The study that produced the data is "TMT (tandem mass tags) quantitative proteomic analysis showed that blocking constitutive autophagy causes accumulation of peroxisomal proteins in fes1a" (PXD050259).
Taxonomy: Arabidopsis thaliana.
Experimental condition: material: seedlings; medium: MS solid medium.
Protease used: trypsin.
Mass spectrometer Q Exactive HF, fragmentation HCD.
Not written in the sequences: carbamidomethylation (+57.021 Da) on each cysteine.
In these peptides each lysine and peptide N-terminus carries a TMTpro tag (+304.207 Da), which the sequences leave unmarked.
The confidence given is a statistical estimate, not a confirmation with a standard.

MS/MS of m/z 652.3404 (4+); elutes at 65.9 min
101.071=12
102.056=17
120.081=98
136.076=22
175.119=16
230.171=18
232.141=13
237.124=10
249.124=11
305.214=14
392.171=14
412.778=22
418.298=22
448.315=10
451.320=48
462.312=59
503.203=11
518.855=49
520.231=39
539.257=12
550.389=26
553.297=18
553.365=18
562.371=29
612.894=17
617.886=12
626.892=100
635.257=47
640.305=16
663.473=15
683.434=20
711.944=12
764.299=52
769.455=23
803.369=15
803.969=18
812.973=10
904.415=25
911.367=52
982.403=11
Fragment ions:
ion	m/z
Q immonium	101.071
E immonium	102.056
F immonium	120.081
y1	175.119
y2	232.141
tag ion	305.214
y3	392.171
b2(2+)	412.778
b3(2+)	462.312
y4-NH3	503.203
b4(2+)	518.855
y4	520.231
b5-H2O(2+)	553.365
b5(2+)	562.371
b6-H2O(2+)	617.886
b6(2+)	626.892
y5	635.257
b7(2+)	683.434
b8(2+)	711.944
y6	764.299
b9(2+)	769.455
b10-H2O(2+)	803.969
b10(2+)	812.973
y7	911.367
y8	982.403
Proposed peptide: SKVISELGDSAFEDQCGR
Certainty: secure
Explained intensity: 73%; Cleavages seen: 16 of 17